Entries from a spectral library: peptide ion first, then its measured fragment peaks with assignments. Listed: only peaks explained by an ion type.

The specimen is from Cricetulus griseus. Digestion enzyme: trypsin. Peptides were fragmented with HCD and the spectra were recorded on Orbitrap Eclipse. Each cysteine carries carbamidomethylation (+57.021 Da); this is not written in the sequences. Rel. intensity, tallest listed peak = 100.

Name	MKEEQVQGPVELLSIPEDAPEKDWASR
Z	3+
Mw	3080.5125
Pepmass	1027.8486
m/z | intensité | attribution
175.119 | 11 | y1
258.109 | 7 | int. EQ
326.171 | 5 | int. PVE
342.130 | 5 | int. PED
494.746 | 6 | y8²⁺
519.269 | 15 | y4
530.266 | 9 | y9²⁺
628.304 | 7 | b11²⁺
684.844 | 4 | b12²⁺
700.827 | 42 | y12²⁺
745.357 | 13 | b6
762.390 | 5 | y6
775.898 | 5 | b14-H2O²⁺
873.416 | 8 | b7
930.441 | 4 | b8
970.474 | 7 | y8-H2O
988.487 | 16 | y8
1022.173 | 4 | precursor-NH3³⁺
1059.524 | 15 | y9
1105.061 | 7 | y20²⁺
1126.561 | 5 | b10
1160.575 | 7 | b21²⁺
1174.552 | 8 | y10
1255.601 | 7 | b11
1368.681 | 6 | b12
1400.645 | 100 | y12
1550.789 | 6 | b14-H2O
1600.763 | 8 | y14
1681.877 | 7 | b15
1682.887 | 9 | b15 M+1
Assignment confidence: firm